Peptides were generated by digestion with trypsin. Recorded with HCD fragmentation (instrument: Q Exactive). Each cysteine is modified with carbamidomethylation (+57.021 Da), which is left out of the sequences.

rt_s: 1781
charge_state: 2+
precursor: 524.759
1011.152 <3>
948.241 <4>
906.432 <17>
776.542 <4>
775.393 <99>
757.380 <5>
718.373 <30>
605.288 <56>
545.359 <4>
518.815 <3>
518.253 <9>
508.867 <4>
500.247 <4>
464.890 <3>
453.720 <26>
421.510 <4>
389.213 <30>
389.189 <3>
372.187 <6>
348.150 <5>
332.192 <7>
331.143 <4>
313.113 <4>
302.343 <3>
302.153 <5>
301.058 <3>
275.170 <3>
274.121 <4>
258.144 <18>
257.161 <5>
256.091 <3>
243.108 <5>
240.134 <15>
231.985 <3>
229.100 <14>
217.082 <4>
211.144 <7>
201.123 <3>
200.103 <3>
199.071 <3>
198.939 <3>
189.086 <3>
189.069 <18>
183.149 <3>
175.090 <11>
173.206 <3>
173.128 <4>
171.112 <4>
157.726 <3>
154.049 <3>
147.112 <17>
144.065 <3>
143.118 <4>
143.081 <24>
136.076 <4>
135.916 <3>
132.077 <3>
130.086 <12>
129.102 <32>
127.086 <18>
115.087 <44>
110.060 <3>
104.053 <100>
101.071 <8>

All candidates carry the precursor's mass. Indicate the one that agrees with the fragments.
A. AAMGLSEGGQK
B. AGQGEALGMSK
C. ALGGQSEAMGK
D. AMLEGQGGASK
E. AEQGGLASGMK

Option A. Number of matched b and y ions: 13 for A, 1 for B, 1 for C, 1 for D and 1 for E.

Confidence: very strong, 99%
Peak identities: imm. M 104.053 | y8 775.393 | y6 605.288 | a2 115.087 | y1-18 129.102 | y4 389.213 | y7 718.373 | y9^2 453.720 | b2 143.081 | y2-17 258.144 | internal MG 189.069 | y9 906.432 | y1 147.112 | y1-17 130.086 | y5 518.253 | imm. Q 101.071 | y3 332.192 | y4-17 372.187 | internal GGQ 243.108 | y2-18 257.161 | internal MGL 302.153 | y8-18 757.380 | internal SE 217.082 | b4 331.143 | b3 274.121 | internal GL-28 143.118 | y5-18 500.247 | internal LS-28 173.128 | internal GL 171.112 | internal LS 201.123 | internal SE-28 189.086 | internal SE-18 199.071 | y2 275.170